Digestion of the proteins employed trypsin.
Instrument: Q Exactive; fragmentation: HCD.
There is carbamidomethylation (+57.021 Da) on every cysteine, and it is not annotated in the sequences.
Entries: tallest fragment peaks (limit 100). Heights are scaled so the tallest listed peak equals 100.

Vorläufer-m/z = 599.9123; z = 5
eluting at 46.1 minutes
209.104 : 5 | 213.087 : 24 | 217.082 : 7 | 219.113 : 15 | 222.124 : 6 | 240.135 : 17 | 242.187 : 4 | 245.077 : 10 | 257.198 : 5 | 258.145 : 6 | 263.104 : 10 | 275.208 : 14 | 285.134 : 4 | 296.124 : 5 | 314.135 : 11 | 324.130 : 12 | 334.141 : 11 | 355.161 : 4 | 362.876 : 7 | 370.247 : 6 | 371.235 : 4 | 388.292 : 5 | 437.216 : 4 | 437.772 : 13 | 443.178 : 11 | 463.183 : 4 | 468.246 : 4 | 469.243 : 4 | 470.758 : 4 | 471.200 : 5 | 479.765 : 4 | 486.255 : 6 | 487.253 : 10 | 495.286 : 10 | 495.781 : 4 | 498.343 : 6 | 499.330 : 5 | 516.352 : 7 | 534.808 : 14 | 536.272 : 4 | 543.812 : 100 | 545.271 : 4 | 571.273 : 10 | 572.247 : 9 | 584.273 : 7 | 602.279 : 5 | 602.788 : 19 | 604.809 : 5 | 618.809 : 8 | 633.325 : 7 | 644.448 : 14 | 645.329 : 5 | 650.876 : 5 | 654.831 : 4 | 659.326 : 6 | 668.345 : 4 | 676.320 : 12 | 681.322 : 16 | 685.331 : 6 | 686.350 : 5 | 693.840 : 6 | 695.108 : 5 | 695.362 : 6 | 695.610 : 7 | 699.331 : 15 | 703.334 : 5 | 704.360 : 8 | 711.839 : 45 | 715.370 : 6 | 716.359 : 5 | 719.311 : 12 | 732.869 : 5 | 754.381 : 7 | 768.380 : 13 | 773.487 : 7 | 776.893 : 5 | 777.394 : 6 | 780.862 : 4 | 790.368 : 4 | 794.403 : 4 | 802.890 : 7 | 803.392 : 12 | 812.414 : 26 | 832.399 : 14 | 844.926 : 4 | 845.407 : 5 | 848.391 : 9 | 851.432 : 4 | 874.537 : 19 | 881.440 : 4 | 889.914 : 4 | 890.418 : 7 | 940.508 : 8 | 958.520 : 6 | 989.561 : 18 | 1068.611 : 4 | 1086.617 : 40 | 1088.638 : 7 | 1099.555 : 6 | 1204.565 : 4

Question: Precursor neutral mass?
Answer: The expression (m/z − 1.00728) × 5 evaluates to 2994.525 Da.

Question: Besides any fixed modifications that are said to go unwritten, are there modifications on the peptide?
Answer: Modifications to report: none.

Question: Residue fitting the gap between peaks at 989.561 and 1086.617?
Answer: That is a gap of 97.056, so it matches proline (P) (residue mass 97.053).

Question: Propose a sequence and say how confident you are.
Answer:
1. AFDEKLFTFHADICTLPDTEKQIKK	0.99

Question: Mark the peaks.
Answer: 275.208 is y2, 388.292 is y3, 516.352 is y4, 644.448 is y5, 773.487 is y6, 874.537 is y7, 437.772 is y7++, 989.561 is y8, 495.286 is y8++, 1086.617 is y9, 543.812 is y9++, 362.876 is y9+++, 650.876 is y11++, 219.113 is b2, 334.141 is b3, 463.183 is b4, 704.360 is b6, 851.432 is b7, 1099.555 is b9, 618.809 is b10++, 711.839 is b12++, 768.380 is b13++, 848.391 is b14++, 257.198 is y2-H2O, 498.343 is y4-H2O, 1068.611 is y9-H2O, 534.808 is y9-H2O++, 686.350 is b6-H2O, 889.914 is b15-H2O++, 209.104 is HA internal, 213.087 is PD internal, 217.082 is DT internal, 240.135 is EK-H2O internal, 242.187 is KL internal, 245.077 is DE internal, 258.145 is EK internal, 263.104 is FD internal, 285.134 is FH internal, 296.124 is PDT-H2O internal, 314.135 is PDT internal, 324.130 is HAD internal, 370.247 is KQI internal, 437.216 is HADI internal, 443.178 is PDTE internal, 471.200 is FHAD internal, 486.255 is DEKL internal, 487.253 is TEKQ internal, 571.273 is PDTEK internal, 699.331 is PDTEKQ internal, 890.418 is b15-H2O++ iso1

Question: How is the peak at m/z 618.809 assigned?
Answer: The signal at m/z 618.809 is annotated b10++: the first 10 residues (AFDEKLFTFH), charge 2+.

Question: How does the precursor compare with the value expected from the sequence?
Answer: The computed m/z is 599.9105; the error is therefore +3.0 ppm.

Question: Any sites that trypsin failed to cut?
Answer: Yes, 3: after K5, K21 and K24.

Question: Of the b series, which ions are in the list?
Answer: b2, b3, b4, b6, b7, b9, b10, b12, b13 and b14.